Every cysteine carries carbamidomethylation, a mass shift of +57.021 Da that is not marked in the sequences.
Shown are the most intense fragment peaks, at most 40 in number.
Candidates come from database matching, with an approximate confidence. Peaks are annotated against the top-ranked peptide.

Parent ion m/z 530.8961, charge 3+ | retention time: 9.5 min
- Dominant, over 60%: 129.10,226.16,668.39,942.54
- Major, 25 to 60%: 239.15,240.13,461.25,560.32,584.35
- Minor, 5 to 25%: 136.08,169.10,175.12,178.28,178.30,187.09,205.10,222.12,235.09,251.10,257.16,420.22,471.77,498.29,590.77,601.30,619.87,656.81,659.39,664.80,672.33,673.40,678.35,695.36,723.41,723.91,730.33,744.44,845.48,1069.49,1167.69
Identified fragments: 1069.49 -> y9+, 664.80 -> y11++ +MQ, 730.33 -> y12++ +M, 129.10 -> y1-H2O+, 590.77 -> y10-NH3++, 235.09 -> a2+, 136.08 -> imm(Y)
Sequence: MMMQSGESDRQYK
Confidence: 0.90
Modified residues: none
Molecular formula: C63H103N19O23S3
Precursor error: +1.8 ppm
Matched intensity: 18%
Backbone bonds with an ion: 3 of 12
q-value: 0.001
Protein's organism: Mus musculus
Observed mass: 1589.666 Da
Another precursor seems to contribute: KQPAPKPTALVTQGR, 3+, precursor 531.31. Ions: 175.12 -> y1+, 257.16 -> b2+, 461.25 -> y4+, 560.32 -> y5+, 673.40 -> y6+, 744.44 -> y7+, 845.48 -> y8+, 942.54 -> y9+, 1167.69 -> y11+

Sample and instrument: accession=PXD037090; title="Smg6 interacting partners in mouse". Source organism: Mus musculus. Conditions of this sample: material: chromatoid body from testis; genotype: Smg6 germ-cell conditional knockout (Ngn3-Cre); extract: DDX4 immunoprecipitation (chromatoid body isolation). Digestion enzyme: trypsin. For these measurements the instrument was LTQ Orbitrap Elite and fragmentation was done by HCD.